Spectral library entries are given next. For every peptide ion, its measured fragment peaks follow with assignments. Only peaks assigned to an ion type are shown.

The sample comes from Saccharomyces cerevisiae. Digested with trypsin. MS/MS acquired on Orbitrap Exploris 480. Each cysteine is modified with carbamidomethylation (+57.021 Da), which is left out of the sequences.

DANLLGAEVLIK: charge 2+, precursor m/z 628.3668
129.102 186 y1-H2O
130.086 142 y1-NH3
147.113 155 y1
159.077 190 a2
187.072 240 b2
200.139 99 int(NL-CO)
213.161 95 int(VL)
228.134 106 int(NL)
260.197 100 y2
273.120 94 a3
299.170 117 int(ANL)
301.114 696 b3
357.178 174 int(GAEV)
371.194 80 int(LGAE)
373.284 107 y3
386.205 92 a4
414.200 210 b4
472.352 94 y4
672.427 122 y6
729.449 999 y7
842.538 484 y8
865.458 83 b9-H2O
955.609 94 y9
Est. probability: 99%